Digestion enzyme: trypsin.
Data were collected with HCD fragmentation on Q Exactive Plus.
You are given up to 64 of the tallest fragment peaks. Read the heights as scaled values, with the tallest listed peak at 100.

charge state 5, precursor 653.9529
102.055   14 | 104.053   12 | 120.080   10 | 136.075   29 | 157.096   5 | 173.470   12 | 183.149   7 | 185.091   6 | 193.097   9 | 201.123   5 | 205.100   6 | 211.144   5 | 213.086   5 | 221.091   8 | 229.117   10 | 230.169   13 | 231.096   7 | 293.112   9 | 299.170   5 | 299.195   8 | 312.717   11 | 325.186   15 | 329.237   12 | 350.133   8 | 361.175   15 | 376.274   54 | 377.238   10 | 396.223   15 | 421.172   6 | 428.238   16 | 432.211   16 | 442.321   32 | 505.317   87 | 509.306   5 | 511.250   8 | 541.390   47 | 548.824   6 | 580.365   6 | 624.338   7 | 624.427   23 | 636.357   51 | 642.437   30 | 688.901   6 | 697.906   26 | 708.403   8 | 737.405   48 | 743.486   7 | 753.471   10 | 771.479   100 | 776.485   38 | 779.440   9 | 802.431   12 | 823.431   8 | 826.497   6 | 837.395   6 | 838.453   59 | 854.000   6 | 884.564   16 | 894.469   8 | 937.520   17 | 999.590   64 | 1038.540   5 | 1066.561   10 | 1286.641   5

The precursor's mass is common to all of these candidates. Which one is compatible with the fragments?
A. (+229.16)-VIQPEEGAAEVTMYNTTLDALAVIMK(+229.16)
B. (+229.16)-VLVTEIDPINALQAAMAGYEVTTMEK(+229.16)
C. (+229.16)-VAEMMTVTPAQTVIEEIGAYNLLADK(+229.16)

Choice B, (+229.16)-VLVTEIDPINALQAAMAGYEVTTMEK(+229.16). Per candidate, the matched b and y ions number 3 for A, 15 for B and 2 for C.

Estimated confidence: 99%
Peaks accounted for: 376.274 [y_1], 505.317 [y_2], 636.357 [y_3], 737.405 [y_4], 838.453 [y_5], 937.520 [y_6], 1066.561 [y_7], 1286.641 [y_9], 329.237 [b_1], 442.321 [b_2], 541.390 [b_3], 642.437 [b_4], 771.479 [b_5], 884.564 [b_6], 999.590 [b_7], 624.427 [b_4-H2O], 753.471 [b_5-H2O], 743.486 [a_5], 183.149 [internal PI-CO], 185.091 [internal DP-CO], 193.097 [internal GY-CO], 201.123 [internal VT], 211.144 [internal PI], 213.086 [internal DP], 221.091 [internal GY], 229.117 [internal ID], 231.096 [internal TE], 293.112 [internal YE], 299.170 [internal INA], 325.186 [internal PIN], 350.133 [internal GYE], 396.223 [internal PINA], 421.172 [internal AGYE], 509.306 [internal PINAL], 102.055 [Imm-E], 104.053 [Imm-M], 136.075 [Imm-Y], 230.169 [tag ion]